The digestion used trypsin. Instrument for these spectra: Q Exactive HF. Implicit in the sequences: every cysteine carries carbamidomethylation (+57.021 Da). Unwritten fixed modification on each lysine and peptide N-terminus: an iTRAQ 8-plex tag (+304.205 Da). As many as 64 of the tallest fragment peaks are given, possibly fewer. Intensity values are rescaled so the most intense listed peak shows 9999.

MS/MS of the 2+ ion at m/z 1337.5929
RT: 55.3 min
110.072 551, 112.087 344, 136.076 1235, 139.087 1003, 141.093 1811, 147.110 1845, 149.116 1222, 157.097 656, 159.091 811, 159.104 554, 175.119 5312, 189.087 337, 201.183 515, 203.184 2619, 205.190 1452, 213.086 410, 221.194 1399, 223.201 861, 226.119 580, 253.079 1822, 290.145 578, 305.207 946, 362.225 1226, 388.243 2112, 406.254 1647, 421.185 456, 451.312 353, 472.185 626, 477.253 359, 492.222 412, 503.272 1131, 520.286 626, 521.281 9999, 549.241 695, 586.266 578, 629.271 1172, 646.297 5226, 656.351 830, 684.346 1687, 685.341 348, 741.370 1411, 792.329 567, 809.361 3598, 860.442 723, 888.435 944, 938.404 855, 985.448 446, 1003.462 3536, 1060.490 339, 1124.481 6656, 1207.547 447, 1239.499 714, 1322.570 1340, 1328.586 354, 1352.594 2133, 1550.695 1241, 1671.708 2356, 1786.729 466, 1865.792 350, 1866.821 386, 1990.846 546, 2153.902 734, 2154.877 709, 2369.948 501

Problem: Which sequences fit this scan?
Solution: TDYGFDGFDLDWEYPGAMDR (almost certain)

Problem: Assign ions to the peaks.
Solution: 112.087 (Imm-R-NH3), 136.076 (Imm-Y), 159.091 (Imm-W), 175.119 (y1), 226.119 (internal PGA), 290.145 (y2), 406.254 (b1), 421.185 (y3), 472.185 (internal PGAMD), 492.222 (y4), 503.272 (b2-H2O), 521.281 (b2), 549.241 (y5), 629.271 (y6-NH3), 646.297 (y6), 656.351 (a3), 684.346 (b3), 741.370 (b4), 792.329 (y7-NH3), 809.361 (y7), 860.442 (a5), 888.435 (b5), 938.404 (y8), 985.448 (b6-H2O), 1003.462 (b6), 1060.490 (b7), 1124.481 (y9), 1207.547 (b8), 1239.499 (y10), 1322.570 (b9), 1328.586 (parent-H2O(2+)), 1352.594 (y11), 1550.695 (b11), 1671.708 (y14), 1786.729 (y15), 1865.792 (b13), 1990.846 (y17), 2153.902 (y18)

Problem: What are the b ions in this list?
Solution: b1, b2, b3, b4, b5, b6, b7, b8, b9, b11 and b13.

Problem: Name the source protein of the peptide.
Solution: Chitinase (C7M84_004889, A0A423TJ81), residues 160 to 179.